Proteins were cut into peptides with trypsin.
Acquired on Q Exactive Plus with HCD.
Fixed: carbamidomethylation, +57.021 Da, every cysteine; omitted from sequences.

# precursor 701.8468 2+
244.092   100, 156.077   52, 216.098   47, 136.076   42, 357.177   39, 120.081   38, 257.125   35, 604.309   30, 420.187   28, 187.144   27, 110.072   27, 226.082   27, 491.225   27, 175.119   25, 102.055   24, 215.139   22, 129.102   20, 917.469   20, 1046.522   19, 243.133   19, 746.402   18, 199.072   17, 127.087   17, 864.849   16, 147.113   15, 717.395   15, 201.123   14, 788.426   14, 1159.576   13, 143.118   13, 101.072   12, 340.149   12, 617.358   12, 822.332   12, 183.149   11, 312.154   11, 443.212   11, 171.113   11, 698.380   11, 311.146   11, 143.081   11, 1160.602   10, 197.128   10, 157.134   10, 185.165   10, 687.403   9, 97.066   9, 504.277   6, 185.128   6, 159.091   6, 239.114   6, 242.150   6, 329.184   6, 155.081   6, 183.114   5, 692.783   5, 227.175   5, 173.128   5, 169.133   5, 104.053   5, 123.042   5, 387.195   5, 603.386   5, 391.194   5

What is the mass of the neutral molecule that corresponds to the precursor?
1401.679 Da. Working: subtract the proton mass 1.00728 from the m/z, then multiply by 2.

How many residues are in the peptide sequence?
It has 12 residues.

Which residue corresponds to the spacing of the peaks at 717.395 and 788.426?
The difference is 71.031, which corresponds to alanine (A), residue mass 71.037.

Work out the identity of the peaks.
b2 = 244.092 | y1 = 156.077 | a2 = 216.098 | imm Y = 136.076 | b3 = 357.177 | y2 = 257.125 | y5 = 604.309 | y3 = 420.187 | imm H = 110.072 | b2-18 = 226.082 | y4 = 491.225 | imm E = 102.055 | EL-28 internal = 215.139 | y8 = 917.469 | y9 = 1046.522 | EL internal = 243.133 | y6 = 717.395 | y7 = 788.426 | b3-17 = 340.149 | LEEA internal = 443.212 | AI-28 internal = 157.134 | AI internal = 185.128 | y2-18 = 239.114 | a3 = 329.184 | IL internal = 227.175

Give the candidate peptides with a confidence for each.
NELEEAILAYTH (prob. 0.99)

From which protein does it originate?
Uncharacterized protein (GL50803_008726, A8BUF3, Giardia intestinalis), residues 24 to 35.